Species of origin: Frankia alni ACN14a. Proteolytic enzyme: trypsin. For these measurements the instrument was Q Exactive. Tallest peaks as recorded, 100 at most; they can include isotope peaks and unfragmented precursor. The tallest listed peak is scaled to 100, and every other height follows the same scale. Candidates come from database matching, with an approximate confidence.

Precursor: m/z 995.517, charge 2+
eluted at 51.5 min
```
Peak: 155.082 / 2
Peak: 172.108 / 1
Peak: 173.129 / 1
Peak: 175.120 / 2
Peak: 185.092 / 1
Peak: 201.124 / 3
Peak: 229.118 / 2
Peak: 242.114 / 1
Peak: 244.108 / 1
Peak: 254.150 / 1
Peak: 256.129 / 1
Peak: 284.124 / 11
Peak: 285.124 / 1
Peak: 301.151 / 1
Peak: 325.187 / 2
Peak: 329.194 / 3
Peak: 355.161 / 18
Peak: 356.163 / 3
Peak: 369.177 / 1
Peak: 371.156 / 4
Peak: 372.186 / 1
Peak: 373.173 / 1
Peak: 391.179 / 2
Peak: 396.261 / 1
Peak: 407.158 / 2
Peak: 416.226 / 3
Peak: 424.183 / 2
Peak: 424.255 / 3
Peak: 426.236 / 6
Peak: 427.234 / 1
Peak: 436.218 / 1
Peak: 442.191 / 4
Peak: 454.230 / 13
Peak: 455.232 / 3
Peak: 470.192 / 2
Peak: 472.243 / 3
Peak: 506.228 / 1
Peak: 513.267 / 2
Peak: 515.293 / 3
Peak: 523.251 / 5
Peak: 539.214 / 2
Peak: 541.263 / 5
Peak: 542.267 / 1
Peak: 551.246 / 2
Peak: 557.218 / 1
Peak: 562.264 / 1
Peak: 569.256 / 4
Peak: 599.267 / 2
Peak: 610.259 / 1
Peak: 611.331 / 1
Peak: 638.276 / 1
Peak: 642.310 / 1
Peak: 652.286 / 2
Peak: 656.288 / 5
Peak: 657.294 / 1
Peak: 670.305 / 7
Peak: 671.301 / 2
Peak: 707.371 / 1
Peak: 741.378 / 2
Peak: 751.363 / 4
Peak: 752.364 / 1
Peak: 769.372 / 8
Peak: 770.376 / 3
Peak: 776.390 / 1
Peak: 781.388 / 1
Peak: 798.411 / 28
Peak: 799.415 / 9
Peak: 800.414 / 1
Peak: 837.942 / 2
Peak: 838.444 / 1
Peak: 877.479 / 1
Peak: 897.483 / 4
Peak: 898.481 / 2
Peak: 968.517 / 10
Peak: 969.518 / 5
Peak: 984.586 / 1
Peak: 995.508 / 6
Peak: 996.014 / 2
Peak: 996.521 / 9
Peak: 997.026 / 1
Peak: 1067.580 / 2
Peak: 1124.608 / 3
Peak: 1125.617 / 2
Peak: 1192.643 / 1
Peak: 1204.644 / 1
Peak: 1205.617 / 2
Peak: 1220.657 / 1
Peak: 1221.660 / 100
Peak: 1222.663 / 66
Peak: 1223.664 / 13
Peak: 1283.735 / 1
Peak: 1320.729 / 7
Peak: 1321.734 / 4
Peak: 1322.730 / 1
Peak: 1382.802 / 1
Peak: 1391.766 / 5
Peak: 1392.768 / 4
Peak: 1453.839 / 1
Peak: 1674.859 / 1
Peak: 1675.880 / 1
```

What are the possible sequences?
DISPGEAVPGVAVPGEVSPGR
Reliability: high, 95%

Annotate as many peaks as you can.
1221.660 is y13; 1222.663 is y13+i; 798.411 is y8; 355.161 is int. PGEA; 1223.664 is y13+2i; 454.230 is int. PGEAV; 284.124 is int. PGE; 968.517 is y10; 799.415 is y8+i; 769.372 is b8; 670.305 is b7; 1320.729 is y14; 969.518 is y10+i; 1391.766 is y15; 1321.734 is y14+i; 1392.768 is y15+i; 897.483 is y9; 371.156 is int. SPGE; 751.363 is b8-H2O; 515.293 is y5; 416.226 is y4; 329.194 is y3; 1124.608 is y12; 424.255 is int. PGVAV; 455.232 is int. PGEAV+i; 770.376 is b8+i; 356.163 is int. PGEA+i; 201.124 is a2; 175.120 is y1; 155.082 is int. PG; 898.481 is y9+i; 1125.617 is y12+i; 229.118 is b2; 741.378 is a8; 325.187 is int. AVPG; 599.267 is b6; 837.942 is y18²⁺; 1067.580 is y11; 1204.644 is y13-NH3; 373.173 is int. GEVS; 838.444 is y18²⁺+i; 800.414 is y8+2i; 611.331 is y13²⁺; 781.388 is y8-NH3; 752.364 is b8-H2O+i; 642.310 is a7; 185.092 is int. SP; 242.114 is int. SPG; 254.150 is int. VPG; 285.124 is int. PGE+i; 1322.730 is y14+2i

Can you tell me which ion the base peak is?
That peak, m/z 1221.660, is y13: the last 13 residues (PGVAVPGEVSPGR), charge 1+.

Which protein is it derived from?
Long-chain-fatty-acid-CoA ligase (FRAAL5272, Q0RF46), residues 150 to 170.

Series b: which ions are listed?
b2, b6, b7 and b8.

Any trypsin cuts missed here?
Missed sites: 0.